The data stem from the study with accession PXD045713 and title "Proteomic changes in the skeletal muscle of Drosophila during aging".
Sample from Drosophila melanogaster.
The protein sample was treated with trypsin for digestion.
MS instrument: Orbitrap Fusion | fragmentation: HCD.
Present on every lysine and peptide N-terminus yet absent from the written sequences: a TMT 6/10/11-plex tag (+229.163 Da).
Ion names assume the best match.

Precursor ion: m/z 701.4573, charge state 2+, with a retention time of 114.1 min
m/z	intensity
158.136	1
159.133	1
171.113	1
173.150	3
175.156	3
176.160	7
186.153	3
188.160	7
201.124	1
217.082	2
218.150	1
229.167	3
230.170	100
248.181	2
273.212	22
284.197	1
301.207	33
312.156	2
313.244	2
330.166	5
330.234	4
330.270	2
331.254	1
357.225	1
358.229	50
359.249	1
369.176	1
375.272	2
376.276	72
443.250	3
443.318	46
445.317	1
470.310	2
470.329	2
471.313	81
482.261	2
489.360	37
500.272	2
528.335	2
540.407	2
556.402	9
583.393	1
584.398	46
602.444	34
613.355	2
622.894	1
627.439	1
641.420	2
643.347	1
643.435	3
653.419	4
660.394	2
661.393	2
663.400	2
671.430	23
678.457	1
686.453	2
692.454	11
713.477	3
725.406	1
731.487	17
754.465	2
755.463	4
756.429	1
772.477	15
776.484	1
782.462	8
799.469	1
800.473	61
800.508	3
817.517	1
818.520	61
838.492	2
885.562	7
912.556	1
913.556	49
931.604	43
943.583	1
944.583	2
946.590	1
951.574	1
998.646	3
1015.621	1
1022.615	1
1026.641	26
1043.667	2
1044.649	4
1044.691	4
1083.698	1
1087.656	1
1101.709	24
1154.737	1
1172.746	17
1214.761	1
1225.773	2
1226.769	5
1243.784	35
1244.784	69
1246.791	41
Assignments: 376.276: y1; 489.360: y2; 602.444: y3; 731.487: y4; 818.520: y5; 931.604: y6; 1044.691: y7; 1101.709: y8; 301.207: b1; 358.229: b2; 471.313: b3; 584.398: b4; 671.430: b5; 800.473: b6; 913.556: b7; 1026.641: b8; 359.249: y1-NH3; 713.477: y4-H2O; 800.508: y5-H2O; 1083.698: y8-H2O; 653.419: b5-H2O; 782.462: b6-H2O; 273.212: a1; 330.234: a2; 443.318: a3; 556.402: a4; 643.435: a5; 772.477: a6; 885.562: a7; 998.646: a8; 692.454: precursor-H2O²⁺; 171.113: int. GI; 201.124: int. IS; 217.082: int. SE; 284.197: int. GII; 312.156: int. ISE-H2O; 330.166: int. ISE; 443.250: int. IISE; 230.170: intact tag
Proposed sequence: AGIISELLK 99%
PTMs: only the fixed ones
Chemical formula: C59[13C]8H118N12[15N]2O17
Explained intensity: 77%
Backbone bonds with an ion: 8 of 8
Protein: Glutaredoxin-related protein 5, mitochondrial (Grx5, Q8SXQ5)